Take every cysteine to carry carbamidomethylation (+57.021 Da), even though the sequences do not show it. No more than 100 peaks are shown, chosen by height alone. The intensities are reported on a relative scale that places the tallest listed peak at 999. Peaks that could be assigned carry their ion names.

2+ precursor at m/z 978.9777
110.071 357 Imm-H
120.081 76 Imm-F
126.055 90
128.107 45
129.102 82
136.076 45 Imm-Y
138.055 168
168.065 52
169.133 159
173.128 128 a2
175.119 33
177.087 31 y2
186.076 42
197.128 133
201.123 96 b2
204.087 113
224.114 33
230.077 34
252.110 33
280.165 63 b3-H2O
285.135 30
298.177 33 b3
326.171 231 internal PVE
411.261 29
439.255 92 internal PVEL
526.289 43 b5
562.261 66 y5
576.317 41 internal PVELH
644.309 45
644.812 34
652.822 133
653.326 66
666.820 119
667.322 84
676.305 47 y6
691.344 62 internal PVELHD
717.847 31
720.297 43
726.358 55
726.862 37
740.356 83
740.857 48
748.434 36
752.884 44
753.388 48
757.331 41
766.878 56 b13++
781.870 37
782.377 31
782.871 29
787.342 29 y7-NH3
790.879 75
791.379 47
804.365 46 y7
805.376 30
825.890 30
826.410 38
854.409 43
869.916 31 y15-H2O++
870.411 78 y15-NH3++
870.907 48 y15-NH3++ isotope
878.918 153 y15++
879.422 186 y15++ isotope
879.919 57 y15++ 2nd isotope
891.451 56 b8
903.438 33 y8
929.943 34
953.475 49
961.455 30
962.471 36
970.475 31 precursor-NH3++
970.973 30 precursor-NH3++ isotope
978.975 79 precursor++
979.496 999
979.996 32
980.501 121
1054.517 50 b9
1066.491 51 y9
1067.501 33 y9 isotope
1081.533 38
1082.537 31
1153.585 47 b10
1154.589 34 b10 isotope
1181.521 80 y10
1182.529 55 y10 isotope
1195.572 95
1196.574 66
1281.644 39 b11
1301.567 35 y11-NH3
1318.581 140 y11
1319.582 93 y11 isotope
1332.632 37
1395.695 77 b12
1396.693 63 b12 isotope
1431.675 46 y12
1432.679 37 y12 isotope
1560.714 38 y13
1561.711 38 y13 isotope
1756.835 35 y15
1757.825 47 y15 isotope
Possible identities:
1. VTPVELHDYVQNHFTSA - near certain, 99%
Mods: none
Explained intensity: 46%
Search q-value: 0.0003
Residues the ladder does not order: V1-T2, F14-T15, S16-A17

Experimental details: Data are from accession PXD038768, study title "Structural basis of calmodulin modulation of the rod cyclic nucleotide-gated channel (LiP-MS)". The sample originates from Bos taurus. Conditions of this sample: material: rod outer segment membranes. Proteins were cut into peptides with trypsin. Data were collected with HCD fragmentation on Orbitrap Exploris 480.